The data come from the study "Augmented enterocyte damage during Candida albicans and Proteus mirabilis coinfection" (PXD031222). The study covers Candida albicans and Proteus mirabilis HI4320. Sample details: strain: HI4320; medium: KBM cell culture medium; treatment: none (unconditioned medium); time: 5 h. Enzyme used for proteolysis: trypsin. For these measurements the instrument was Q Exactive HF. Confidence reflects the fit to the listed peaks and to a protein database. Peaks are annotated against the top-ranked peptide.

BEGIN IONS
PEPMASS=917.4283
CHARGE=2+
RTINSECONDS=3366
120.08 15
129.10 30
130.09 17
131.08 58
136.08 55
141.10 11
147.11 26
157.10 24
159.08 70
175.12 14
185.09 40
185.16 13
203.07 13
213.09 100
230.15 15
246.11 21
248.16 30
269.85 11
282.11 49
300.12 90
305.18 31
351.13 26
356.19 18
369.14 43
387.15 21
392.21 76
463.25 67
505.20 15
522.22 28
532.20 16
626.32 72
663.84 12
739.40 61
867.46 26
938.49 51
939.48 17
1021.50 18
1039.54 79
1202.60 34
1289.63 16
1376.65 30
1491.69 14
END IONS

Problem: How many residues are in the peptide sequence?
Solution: 18 amino acid residues.

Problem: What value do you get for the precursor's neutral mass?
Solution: Subtract 1.00728 from the m/z and multiply the result by 2: 1832.842 Da.

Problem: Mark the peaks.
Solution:
- 213.09: internal PD
- 300.12: internal SPD
- 1039.54: y10+
- 392.21: y4+
- 626.32: y6+
- 159.08: b2+
- 463.25: y5+
- 739.40: y7+
- 131.08: a2+
- 136.08: Y immonium
- 938.49: y9+
- 282.11: internal SPD-H2O
- 185.09: internal SP
- 1202.60: y11+
- 305.18: y3+
- 129.10: y1-H2O+
- 248.16: y2+
- 1376.65: y13+
- 147.11: y1+
- 867.46: y8+
- 157.10: internal SP-CO
- 387.15: internal SPDS
- 246.11: b3+
- 130.09: y1-NH3+
- 1289.63: y12+
- 230.15: y2-H2O+
- 1491.69: y14+
- 203.07: internal DS

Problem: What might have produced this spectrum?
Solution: SASPDSSYTAQLYASGTK
Assignment confidence: firm, 99%
Lower-ranked matches: none in contention